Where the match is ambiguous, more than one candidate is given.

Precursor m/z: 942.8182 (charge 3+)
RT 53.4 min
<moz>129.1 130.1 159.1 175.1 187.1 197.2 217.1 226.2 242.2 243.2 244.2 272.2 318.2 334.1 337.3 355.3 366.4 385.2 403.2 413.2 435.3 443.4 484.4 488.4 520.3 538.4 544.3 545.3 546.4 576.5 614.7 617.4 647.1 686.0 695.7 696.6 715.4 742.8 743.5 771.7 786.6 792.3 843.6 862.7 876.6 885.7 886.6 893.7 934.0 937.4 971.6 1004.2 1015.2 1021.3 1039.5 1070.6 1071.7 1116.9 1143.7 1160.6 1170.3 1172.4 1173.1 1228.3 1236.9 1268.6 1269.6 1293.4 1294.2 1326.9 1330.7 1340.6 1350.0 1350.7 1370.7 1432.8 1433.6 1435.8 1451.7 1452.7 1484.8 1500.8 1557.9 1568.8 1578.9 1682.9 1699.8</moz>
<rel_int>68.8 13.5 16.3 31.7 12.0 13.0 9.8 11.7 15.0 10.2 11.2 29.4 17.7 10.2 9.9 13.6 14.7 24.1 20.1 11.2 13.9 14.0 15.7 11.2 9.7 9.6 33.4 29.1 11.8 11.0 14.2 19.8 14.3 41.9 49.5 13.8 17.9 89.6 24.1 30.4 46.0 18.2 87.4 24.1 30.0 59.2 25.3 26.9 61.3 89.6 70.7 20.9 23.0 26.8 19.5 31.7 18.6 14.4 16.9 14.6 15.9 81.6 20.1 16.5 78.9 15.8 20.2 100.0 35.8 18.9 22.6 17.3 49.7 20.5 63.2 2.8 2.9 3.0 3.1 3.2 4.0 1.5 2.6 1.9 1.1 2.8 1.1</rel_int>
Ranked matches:
1. KLLEGEETRFSTFSGSITGPLYTHR: 0.99
Precursor error: -0.7 ppm | Explained intensity: 35% | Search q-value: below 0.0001 | Source protein: Neurofilament medium polypeptide (Nefm, P08553) | Location: 401-425 | Neutral mass: 2825.433 Da | Residues whose order the peaks leave open: E6-T12, F13-G15, I17-T18, P20-L21, T23-H24
Peak identities: 175.1 [y1 +R]; 413.2 [y3 +TH]; 576.5 [y4 +Y]; 786.6 [y6 +PL]; 843.6 [y7 +G]; 1435.8 [y13]; 1143.7 [y20++]; 1172.4 [y21++ +G]; 1236.9 [y22++ +E]; 1293.4 [y23++ +L]; 862.7 [y23+++]; 1350.0 [y24++ +L]; 242.2 [b2 +KL]; 355.3 [b3 +L]; 484.4 [b4 +E]; 1682.9 [b15]; 885.7 [b16++ +S]; 1021.3 [b19++ +ITG]; 1326.9 [b24++]; 337.3 [b3-H2O]; 876.6 [b16-H2O++]; 1039.5 [b9-NH3 or y9-H2O]

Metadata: Organism: Mus musculus. Recorded for this sample: strain: TX1072 female embryonic stem cell line or derived clone; material: embryonic stem cell nuclear extract; extract: anti-FLAG immunoprecipitation, on-bead digest. Proteins were subjected to digestion with trypsin. Setup: Orbitrap Fusion, HCD. The fragment scans are low resolution (about ±0.5 m/z).